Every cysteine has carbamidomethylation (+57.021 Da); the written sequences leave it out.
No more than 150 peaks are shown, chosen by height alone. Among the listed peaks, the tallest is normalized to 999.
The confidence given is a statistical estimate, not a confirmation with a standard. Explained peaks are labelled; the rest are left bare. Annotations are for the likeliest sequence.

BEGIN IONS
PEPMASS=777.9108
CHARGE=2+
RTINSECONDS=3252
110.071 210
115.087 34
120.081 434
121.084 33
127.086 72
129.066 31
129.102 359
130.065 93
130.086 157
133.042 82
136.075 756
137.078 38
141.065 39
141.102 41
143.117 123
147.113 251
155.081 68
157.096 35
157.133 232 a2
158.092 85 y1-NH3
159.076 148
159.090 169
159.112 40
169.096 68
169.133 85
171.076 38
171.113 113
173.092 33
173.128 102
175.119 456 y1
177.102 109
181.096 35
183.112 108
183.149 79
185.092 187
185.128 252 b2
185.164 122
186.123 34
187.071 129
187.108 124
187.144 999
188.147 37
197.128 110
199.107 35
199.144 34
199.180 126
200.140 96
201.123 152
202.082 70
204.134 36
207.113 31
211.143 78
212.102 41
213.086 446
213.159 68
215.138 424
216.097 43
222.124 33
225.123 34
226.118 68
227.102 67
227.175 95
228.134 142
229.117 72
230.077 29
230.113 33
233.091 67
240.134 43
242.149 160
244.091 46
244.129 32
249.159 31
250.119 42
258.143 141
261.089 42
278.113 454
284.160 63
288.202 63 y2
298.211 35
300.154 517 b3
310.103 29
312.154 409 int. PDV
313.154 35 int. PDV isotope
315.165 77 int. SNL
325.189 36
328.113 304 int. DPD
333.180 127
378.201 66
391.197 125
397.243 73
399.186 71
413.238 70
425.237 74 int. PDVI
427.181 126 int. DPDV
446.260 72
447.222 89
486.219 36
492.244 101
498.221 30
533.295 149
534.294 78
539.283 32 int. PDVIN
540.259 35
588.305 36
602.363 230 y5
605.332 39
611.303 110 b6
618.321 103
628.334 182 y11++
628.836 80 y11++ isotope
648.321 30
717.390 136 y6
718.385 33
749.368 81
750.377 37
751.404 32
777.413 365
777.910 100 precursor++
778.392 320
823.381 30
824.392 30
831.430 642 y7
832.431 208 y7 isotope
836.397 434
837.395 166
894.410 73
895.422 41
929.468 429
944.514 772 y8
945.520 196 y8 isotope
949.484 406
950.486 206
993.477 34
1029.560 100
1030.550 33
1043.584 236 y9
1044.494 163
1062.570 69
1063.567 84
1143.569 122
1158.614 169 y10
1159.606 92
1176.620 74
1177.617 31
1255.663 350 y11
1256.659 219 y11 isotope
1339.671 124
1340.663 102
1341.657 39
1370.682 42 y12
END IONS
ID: LADPDVINDSNLLR (99%)
Modified residues: none | Calculated mass: 1553.8049 Da | Error: +1.4 ppm | Bond coverage: 10 of 13 | Species: Phaeodactylum tricornutum | Measured neutral mass: 1553.807 Da

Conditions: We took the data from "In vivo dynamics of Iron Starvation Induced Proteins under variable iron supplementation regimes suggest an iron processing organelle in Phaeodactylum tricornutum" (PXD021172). The material is from Phaeodactylum tricornutum. The study follows the in vivo localisation of fluorescently tagged iron starvation induced proteins in the diatom Phaeodactylum tricornutum under different iron sources and iron status. A global proteomic analysis compared iron-deficient cells with iron-deficient cells exposed to the siderophore-analogue gallium-desferrichrome (Ga(III)-DFCH) to identify cellular responses to siderophores. Recorded for this sample: material: cells. Protease: trypsin. The experiment used Q Exactive Plus as its mass spectrometer.